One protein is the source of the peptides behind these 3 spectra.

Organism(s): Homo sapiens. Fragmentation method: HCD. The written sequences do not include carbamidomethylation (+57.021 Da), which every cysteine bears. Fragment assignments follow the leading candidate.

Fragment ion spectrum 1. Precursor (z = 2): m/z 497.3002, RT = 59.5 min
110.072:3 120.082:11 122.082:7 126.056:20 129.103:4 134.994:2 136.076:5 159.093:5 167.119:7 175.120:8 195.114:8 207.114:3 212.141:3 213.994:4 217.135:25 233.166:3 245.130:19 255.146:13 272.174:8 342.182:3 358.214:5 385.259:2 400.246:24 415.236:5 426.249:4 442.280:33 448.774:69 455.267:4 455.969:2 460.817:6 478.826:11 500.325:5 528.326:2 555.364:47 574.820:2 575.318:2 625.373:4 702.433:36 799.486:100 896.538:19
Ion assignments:
- y1, 175.120
- y2, 272.174
- y3, 385.259
- y4, 442.280
- y5, 555.364
- y6, 702.433
- y7, 799.486
- y7(2+), 400.246
- y8, 896.538
- y8(2+), 448.774
- b2, 195.114
- y2-NH3, 255.146
- a2, 167.119
- int PF-CO, 217.135
- int PF, 245.130
- int PPF, 342.182
- int PFL, 358.214
- int PFLG, 415.236
- int PPFL, 455.267
- int PPFLGL, 625.373
- imm. F, 120.082
Shortlist: {"PPPFLGLPR": "99%"}

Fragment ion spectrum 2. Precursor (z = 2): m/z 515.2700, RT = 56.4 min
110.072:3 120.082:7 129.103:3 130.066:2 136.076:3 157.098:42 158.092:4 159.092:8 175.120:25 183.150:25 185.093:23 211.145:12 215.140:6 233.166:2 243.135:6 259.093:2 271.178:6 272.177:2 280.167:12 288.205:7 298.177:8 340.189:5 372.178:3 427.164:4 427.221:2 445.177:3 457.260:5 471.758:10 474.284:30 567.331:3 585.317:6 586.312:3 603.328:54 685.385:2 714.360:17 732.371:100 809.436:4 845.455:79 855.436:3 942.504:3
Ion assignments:
- y1, 175.120
- y2, 288.205
- y3, 474.284
- y4, 603.328
- y5, 732.371
- y6, 845.455
- y7, 942.504
- y7(2+), 471.758
- b2, 185.093
- b3, 298.177
- b4, 427.221
- b7, 855.436
- y1-NH3, 158.092
- y2-NH3, 271.178
- y3-NH3, 457.260
- y4-H2O, 585.317
- y5-H2O, 714.360
- b3-H2O, 280.167
- a2, 157.098
- int PL-CO, 183.150
- int PL, 211.145
- int LE-CO, 215.140
- int LE, 243.135
- int EE, 259.093
- int PLE, 340.189
- int LEE, 372.178
- int EEW-H2O, 427.164
- int EEW, 445.177
- imm. W, 159.092
Shortlist: {"SPLEEWLR": "90%"}

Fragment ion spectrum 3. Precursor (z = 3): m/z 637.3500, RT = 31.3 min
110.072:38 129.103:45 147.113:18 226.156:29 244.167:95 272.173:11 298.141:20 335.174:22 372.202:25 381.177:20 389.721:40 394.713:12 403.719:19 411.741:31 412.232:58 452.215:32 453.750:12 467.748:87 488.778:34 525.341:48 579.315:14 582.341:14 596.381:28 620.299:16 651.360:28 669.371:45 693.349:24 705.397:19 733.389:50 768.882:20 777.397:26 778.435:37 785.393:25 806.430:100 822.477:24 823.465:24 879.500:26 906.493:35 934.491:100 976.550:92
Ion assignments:
- y1, 147.113
- y2, 244.167
- y5, 525.341
- y6, 596.381
- y8, 822.477
- y8(2+), 411.741
- y9, 879.500
- y10, 976.550
- y10(2+), 488.778
- b4, 372.202
- b6, 582.341
- b7, 669.371
- b8, 806.430
- b8(2+), 403.719
- b9, 934.491
- b9(2+), 467.748
- b14(2+), 693.349
- b16(2+), 777.397
- y1-H2O, 129.103
- y2-H2O, 226.156
- b7-H2O, 651.360
- b8-H2O(2+), 394.713
- b16-NH3(2+), 768.882
- a8, 778.435
- a9, 906.493
- int PEA, 298.141
- int PGPE, 381.177
- int PGPEA, 452.215
- int PEAPAL, 579.315
- imm. H, 110.072
Shortlist: {"SGARPLSHQPGPEAPALPK": "99%"}

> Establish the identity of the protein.
Valine--tRNA ligase (VARS1, P26640).

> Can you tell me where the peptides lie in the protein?
SPLEEWLR (140-147), SGARPLSHQPGPEAPALPK (211-229), PPPFLGLPR (625-633).

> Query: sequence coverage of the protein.
They account for 36 of the protein's 1264 residues (3%).